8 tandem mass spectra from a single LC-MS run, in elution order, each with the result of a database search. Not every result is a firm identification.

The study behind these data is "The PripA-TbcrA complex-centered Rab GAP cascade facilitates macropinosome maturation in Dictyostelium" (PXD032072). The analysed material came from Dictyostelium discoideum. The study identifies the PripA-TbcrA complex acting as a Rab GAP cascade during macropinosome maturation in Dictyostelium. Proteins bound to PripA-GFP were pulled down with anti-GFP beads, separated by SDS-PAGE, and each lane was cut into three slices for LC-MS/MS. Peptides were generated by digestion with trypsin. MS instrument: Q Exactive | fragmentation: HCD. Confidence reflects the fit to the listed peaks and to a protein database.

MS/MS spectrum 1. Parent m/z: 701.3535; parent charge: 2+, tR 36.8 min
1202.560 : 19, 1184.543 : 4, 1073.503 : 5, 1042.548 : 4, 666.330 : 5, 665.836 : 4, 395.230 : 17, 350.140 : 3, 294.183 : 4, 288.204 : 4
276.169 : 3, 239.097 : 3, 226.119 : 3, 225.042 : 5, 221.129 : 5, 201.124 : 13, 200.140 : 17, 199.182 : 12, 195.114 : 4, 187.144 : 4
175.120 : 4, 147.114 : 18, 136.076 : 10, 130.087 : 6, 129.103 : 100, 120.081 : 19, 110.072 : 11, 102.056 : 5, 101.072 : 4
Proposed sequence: AKEDTSDFITFK
Chance of being right: 98%
Other possibilities: -
Calculated mass: 1400.6824 Da; Precursor error: +7.2 ppm; Backbone bonds with an ion: 6 of 11; Species: Dictyostelium discoideum; Order not shown by the fragments: D4-I9
Fragment assignments: 102.056 is immonium E | 120.081 is immonium F | 129.103 is y_1-H2O | 130.087 is y_1-NH3 | 147.114 is y_1 | 200.140 is b_2 | 276.169 is y_2-H2O | 294.183 is y_2 | 395.230 is y_3 | 665.836 is y_11(2+) | 1073.503 is y_9 | 1184.543 is y_10-H2O | 1202.560 is y_10

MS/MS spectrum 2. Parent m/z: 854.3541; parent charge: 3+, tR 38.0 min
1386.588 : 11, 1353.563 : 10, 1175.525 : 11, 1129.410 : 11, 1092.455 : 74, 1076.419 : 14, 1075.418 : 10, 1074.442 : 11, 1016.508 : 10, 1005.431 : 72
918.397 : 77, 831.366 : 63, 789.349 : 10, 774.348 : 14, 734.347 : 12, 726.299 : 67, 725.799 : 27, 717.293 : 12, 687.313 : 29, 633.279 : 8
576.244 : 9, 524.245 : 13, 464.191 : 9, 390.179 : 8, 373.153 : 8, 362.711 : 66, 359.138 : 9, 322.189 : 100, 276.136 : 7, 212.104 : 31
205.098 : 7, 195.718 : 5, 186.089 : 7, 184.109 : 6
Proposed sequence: not identified

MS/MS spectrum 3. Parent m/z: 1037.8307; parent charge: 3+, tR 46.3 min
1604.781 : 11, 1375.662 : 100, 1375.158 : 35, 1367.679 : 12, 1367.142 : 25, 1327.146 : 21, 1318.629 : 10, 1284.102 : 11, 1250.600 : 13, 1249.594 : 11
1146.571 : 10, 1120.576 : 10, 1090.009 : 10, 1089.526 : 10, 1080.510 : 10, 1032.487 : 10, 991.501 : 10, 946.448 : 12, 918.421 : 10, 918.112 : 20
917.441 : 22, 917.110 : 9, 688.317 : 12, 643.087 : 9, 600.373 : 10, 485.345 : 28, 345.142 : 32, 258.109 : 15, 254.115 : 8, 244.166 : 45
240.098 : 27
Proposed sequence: SSTSPSSSTLDSKENGPSIEEFEDDIKPK
Chance of being right: 60%
Other possibilities: -
Fragment assignments: 244.166 is y_2 | 258.109 is b_3-H2O | 345.142 is b_4-H2O | 485.345 is y_4 | 600.373 is y_5 | 991.501 is y_8 | 1080.510 is y_19-NH3(2+) | 1249.594 is y_10 | 1250.600 is y_10 M+1 | 1375.158 is y_25(2+) | 1375.662 is y_25(2+) M+1

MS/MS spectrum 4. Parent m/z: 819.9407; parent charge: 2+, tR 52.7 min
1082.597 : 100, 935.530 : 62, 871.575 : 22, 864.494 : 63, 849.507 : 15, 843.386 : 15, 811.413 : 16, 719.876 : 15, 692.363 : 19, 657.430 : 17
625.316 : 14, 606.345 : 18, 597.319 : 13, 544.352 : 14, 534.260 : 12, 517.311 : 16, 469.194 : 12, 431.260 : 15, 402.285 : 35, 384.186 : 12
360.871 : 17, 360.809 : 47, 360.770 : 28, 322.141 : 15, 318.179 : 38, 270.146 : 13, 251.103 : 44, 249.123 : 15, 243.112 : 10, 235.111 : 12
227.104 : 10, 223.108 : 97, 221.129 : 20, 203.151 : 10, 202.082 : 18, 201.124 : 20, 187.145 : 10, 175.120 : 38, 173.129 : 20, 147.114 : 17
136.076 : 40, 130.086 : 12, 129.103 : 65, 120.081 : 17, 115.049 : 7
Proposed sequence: none found
Several fragments fit a peptide of similar m/z: SLNNQFASFIDKVR/2 at m/z 819.94, with 175.120 is y_1 | 201.124 is b_2 | 402.285 is y_3 | 517.311 is y_4 | 864.494 is y_7 | 935.530 is y_8 | 1082.597 is y_9

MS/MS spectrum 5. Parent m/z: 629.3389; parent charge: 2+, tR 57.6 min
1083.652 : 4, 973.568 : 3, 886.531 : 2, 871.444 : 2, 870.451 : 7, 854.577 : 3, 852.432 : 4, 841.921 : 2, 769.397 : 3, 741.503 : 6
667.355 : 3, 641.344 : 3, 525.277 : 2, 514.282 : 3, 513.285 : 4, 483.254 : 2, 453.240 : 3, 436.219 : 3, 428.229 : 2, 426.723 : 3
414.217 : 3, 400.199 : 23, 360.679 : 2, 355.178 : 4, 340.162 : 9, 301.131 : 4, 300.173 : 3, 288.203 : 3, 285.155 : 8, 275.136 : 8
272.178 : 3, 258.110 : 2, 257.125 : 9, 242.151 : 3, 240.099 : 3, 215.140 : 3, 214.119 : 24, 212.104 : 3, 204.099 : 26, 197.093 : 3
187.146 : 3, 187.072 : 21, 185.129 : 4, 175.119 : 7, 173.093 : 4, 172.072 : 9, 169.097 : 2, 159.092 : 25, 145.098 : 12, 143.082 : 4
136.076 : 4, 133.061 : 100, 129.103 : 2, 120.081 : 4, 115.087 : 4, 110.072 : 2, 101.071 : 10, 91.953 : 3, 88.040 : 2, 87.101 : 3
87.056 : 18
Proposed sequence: none found

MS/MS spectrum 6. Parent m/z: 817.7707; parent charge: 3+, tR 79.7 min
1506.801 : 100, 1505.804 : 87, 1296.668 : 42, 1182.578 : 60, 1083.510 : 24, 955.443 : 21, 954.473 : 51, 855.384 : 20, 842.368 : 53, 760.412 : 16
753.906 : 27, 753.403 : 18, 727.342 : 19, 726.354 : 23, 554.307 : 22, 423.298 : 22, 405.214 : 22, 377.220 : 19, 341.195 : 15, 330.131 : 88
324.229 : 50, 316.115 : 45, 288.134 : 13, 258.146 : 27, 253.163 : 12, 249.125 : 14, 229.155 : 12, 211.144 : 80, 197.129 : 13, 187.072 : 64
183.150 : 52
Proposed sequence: not identified

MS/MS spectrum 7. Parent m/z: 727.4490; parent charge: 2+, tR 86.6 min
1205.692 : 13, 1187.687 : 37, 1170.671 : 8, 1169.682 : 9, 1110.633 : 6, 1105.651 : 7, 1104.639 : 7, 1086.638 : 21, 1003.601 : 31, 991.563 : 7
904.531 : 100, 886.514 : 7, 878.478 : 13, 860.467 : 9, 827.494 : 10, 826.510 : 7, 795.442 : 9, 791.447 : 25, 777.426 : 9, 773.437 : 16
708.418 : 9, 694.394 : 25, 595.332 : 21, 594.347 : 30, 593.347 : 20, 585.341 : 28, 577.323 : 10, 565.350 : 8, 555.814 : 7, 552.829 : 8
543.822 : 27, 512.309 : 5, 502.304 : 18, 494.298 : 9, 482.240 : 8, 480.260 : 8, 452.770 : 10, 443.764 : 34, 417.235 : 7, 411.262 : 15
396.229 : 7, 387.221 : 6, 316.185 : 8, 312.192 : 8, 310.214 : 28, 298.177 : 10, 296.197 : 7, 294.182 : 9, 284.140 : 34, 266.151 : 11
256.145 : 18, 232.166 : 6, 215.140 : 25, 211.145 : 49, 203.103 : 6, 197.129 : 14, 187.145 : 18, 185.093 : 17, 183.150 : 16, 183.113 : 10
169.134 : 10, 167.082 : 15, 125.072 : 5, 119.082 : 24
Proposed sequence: unidentified

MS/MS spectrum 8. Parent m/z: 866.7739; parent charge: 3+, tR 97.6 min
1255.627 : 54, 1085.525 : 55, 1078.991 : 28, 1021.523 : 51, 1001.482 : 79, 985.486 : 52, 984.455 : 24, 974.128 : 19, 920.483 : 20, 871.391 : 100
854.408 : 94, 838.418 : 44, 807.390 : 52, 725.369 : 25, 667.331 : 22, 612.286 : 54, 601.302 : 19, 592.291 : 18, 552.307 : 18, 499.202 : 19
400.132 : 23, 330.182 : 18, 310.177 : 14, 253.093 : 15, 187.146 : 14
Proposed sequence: unknown